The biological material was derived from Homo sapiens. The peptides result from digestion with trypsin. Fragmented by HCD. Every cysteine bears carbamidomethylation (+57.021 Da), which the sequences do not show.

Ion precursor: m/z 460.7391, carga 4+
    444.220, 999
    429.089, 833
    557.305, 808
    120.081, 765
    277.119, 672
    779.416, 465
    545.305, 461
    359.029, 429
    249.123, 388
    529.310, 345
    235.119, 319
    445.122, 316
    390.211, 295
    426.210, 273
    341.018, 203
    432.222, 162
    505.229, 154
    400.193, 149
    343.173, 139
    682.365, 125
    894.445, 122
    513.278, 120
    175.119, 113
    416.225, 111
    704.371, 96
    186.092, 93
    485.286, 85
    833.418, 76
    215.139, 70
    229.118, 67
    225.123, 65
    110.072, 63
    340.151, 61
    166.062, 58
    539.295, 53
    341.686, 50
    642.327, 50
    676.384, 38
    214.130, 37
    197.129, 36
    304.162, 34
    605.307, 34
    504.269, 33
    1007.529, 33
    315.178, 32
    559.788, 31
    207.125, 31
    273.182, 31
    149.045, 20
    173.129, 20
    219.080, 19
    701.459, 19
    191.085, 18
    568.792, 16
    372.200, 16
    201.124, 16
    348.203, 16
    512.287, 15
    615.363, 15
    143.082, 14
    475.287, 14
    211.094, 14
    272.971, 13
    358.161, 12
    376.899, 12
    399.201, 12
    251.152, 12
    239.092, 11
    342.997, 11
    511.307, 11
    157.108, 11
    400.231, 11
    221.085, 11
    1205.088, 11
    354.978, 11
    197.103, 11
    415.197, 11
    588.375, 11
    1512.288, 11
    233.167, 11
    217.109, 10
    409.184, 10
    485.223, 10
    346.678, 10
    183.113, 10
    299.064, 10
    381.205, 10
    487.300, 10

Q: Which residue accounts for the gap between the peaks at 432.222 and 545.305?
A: Spacing 113.083 -> leucine or isoleucine (L/I), residue mass 113.084.

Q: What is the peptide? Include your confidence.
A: RGETIFEIDPHLQER
Posterior probability: 0.99
Close rivals: none

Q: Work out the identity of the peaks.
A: b4 444.220, b5 557.305, immonium F 120.081, internal-FE 277.119, y6 779.416, y4 545.305, internal-FE-CO 249.123, a5 529.310, internal-PH 235.119, y6 2+ 390.211, b4-H2O 426.210, y3 432.222, internal-FEID 505.229, b3 343.173, y5 682.365, y7 894.445, y1 175.119, a4 416.225, b6 704.371, b7 833.418, internal-TI 215.139, internal-ID 229.118, immonium H 110.072, internal-EID-H2O 340.151, b5-H2O 539.295, y5 2+ 341.686, y10 2+ 642.327, b2 214.130, internal-TI-H2O 197.129, y2 304.162, internal-PHLQE 605.307, y8 2+ 504.269, y8 1007.529, a3 315.178, y9-H2O 2+ 559.788, internal-PH-CO 207.125, y9 2+ 568.792, internal-ID-CO 201.124, internal-PHL 348.203, internal-EID 358.161, internal-HL 251.152, y1-H2O 157.108, b2-NH3 197.103, y3-NH3 415.197, y6-H2O 2+ 381.205